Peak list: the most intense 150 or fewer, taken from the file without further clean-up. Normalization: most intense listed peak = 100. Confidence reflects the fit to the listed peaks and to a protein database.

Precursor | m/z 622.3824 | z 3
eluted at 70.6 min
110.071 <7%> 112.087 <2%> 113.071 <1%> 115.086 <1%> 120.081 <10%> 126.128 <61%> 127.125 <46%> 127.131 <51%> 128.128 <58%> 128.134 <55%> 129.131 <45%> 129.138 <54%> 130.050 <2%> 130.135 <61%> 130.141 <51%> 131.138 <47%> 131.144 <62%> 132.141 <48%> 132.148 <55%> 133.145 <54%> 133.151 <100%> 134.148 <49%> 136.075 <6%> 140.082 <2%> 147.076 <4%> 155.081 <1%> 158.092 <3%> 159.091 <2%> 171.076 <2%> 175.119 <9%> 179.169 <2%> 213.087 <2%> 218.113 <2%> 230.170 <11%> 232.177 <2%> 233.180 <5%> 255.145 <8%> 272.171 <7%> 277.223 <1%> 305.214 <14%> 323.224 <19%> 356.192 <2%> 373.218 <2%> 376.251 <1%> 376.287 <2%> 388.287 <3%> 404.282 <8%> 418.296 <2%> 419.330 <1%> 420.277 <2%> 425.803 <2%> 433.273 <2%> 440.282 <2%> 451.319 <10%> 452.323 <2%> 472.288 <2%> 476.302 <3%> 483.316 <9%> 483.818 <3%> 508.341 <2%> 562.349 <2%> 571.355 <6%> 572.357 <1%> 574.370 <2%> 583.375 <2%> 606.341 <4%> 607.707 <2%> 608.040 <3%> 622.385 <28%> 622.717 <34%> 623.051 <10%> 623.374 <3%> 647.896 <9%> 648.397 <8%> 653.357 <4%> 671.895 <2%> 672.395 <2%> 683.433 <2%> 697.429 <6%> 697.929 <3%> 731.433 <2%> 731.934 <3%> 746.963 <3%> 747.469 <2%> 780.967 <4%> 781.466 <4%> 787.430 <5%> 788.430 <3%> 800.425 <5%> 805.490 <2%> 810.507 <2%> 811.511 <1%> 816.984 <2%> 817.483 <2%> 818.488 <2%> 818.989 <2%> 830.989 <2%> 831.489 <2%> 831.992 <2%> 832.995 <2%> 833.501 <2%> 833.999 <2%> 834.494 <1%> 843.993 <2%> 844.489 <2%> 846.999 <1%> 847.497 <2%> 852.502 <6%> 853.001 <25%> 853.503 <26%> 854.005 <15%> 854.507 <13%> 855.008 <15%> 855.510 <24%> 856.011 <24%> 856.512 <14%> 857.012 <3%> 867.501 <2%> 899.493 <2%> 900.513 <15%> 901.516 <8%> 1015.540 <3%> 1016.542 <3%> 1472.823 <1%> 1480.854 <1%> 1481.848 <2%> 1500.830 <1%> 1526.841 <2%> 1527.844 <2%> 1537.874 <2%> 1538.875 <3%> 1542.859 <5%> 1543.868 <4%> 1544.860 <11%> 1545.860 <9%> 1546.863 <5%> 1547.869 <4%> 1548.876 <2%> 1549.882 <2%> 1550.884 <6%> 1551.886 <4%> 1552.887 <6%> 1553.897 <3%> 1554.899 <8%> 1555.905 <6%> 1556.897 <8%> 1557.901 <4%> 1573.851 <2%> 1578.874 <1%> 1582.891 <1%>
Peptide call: no confident match
Precursor neutral mass: 1864.125 Da

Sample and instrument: The specimen is from Homo sapiens. The proteins were cleaved with trypsin. Spectra were acquired by HCD fragmentation; the instrument was Orbitrap Exploris 480.